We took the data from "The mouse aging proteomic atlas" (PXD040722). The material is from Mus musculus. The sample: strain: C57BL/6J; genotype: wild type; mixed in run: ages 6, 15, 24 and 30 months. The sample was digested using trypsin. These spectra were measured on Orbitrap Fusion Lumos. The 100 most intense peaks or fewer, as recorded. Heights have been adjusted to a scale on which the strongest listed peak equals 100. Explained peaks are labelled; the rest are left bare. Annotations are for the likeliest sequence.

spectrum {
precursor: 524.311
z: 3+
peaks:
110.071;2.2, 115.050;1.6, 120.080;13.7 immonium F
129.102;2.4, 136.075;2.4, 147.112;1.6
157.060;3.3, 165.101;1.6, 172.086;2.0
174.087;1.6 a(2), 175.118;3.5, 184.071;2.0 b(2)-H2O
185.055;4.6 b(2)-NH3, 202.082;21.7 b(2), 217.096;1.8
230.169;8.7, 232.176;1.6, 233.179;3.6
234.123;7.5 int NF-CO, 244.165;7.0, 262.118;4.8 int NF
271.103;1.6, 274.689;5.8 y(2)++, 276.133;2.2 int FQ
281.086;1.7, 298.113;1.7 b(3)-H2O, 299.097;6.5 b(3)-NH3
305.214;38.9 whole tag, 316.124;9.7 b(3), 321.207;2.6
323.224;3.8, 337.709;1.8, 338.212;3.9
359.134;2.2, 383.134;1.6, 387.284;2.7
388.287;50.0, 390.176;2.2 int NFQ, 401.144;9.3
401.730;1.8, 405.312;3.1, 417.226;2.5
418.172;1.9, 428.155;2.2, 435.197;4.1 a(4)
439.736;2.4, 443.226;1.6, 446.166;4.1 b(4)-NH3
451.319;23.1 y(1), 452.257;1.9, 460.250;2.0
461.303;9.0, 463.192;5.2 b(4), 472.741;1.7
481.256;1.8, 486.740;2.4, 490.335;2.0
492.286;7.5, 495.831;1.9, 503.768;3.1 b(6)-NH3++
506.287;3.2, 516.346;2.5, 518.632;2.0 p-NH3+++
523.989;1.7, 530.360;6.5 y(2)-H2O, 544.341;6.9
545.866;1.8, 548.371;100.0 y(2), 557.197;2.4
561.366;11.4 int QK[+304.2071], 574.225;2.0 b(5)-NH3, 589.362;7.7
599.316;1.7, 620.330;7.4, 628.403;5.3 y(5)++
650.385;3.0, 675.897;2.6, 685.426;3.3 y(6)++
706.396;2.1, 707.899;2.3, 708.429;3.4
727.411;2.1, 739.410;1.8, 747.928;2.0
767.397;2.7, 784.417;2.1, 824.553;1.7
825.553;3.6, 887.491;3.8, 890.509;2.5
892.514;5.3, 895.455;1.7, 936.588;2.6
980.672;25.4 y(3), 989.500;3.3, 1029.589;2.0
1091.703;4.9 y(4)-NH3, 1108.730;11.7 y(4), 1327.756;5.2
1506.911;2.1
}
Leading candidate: SNNFQK[+304.2071]PK[+304.2071], high
PTMs: a TMTpro tag on K6 and a TMTpro tag on K8 | Formula: C58[13C]14H117N15[15N]4O19 | Monoisotopic mass: 1569.9124 Da | Share of listed intensity explained: 56% | Backbone bonds with an ion: 6 of 7 | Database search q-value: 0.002 | Neutral mass: 1569.911 Da | Residues whose order the peaks leave open: S1-N2